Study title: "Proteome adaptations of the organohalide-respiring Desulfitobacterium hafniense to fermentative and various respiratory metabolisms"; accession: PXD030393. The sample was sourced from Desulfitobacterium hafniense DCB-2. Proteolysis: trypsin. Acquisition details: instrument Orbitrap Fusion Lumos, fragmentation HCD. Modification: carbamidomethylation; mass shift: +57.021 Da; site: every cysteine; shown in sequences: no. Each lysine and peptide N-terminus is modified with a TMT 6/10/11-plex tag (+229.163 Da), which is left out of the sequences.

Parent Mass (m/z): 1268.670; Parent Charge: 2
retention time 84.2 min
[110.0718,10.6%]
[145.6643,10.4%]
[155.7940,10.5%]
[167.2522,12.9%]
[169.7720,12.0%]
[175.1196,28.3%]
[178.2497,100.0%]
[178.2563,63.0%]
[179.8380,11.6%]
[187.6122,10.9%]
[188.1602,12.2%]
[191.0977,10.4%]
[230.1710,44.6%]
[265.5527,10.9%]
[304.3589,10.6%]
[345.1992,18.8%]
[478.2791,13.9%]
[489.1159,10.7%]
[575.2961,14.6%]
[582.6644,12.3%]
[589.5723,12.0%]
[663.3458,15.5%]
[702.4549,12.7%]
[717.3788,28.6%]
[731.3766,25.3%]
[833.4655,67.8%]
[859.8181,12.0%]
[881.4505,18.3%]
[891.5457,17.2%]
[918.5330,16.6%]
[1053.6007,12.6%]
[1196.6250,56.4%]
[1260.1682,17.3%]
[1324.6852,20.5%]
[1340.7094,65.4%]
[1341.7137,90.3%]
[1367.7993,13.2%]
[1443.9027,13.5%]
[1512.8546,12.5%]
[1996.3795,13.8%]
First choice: DKSEYDAGHIEGALNFGVR - 99%
Elemental formula: C106[13C]8H176N28[15N]2O35 | Calculated monoisotopic mass: 2535.3123 Da | Matched intensity: 50% | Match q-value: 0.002 | Source protein: Rhodanese domain protein (Dhaf_1513, B8FP40) | Residues: 212-230 | Organism: Desulfitobacterium hafniense | Neutral mass: 2535.325 Da | Order not fixed by the main ion series: S3-E4, Y5-D6, A7-G8, I10-E11, G12-N15, F16-V18
Fragment matches: 110.0718 = imm H; 175.1196 = y(1)+; 230.1710 = tag ion; 345.1992 = b(1)+; 478.2791 = y(4)+; 575.2961 = y(5)-NH3+; 702.4549 = b(2)+; 731.3766 = b(9)++; 833.4655 = y(8)+; 918.5330 = b(4)+; 1196.6250 = b(6)+; 1324.6852 = b(8)+; 1340.7094 = y(13)+; 1341.7137 = y(13)+ isotope